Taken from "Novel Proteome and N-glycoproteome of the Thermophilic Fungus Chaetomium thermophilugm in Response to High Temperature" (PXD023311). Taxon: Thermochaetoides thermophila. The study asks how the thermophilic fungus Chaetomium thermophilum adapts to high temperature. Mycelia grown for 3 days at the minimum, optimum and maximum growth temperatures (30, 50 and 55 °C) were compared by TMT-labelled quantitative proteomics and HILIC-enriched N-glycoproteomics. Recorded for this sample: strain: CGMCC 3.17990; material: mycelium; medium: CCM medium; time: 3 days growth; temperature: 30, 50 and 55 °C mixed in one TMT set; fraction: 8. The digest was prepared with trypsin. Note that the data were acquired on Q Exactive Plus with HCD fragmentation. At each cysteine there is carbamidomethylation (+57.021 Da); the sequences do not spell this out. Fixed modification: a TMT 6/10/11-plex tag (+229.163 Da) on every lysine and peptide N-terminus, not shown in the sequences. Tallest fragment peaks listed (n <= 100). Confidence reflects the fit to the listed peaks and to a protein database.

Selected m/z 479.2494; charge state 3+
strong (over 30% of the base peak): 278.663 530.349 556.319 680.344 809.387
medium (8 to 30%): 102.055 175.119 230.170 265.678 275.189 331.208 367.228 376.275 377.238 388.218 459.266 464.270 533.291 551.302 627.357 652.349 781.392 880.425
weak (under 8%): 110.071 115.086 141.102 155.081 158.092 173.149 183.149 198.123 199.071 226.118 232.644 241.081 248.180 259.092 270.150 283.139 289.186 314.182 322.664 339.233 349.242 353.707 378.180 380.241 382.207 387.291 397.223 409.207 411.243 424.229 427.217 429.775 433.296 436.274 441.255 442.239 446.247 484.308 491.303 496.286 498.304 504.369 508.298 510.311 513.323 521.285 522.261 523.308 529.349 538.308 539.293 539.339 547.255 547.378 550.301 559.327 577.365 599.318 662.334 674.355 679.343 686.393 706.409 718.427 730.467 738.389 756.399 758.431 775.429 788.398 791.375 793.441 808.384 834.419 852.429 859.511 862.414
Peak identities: 175.119 is y1, 331.208 is y3, 459.266 is y4, 556.319 is y5, 278.663 is y5++, 627.357 is y6, 314.182 is y6++, 756.399 is y7, 377.238 is b1, 464.270 is b2, 551.302 is b3, 680.344 is b4, 809.387 is b5, 880.425 is b6, 158.092 is y1-NH3, 441.255 is y4-H2O, 442.239 is y4-NH3, 539.293 is y5-NH3, 270.150 is y5-NH3++, 738.389 is y7-H2O, 533.291 is b3-H2O, 662.334 is b4-H2O, 791.375 is b5-H2O, 862.414 is b6-H2O, 349.242 is a1, 436.274 is a2, 523.308 is a3, 652.349 is a4, 781.392 is a5, 852.429 is a6, 198.123 is int(PQ-CO), 226.118 is int(PQ), 241.081 is int(EE-H2O), 259.092 is int(EE), 283.139 is int(PQG), 382.207 is int(PQGV), 102.055 is immonium E, 230.170 is whole tag
Peptide: FSSEEAPQGVR - 0.99
Elemental formula: C59[13C]4H99N16[15N]O21; Calculated mass: 1434.7306 Da; Precursor mass error: -2.9 ppm; Share of listed intensity explained: 67%; Backbone bonds with an ion: 9 of 10; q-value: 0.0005; From protein: Arp2/3 complex 34 kDa subunit (CTHT_0003440, G0RZM0); Location: 141-151; Species: Chaetomium thermophilum; Precursor neutral mass: 1434.726 Da; Residues whose order the peaks leave open: G9-V10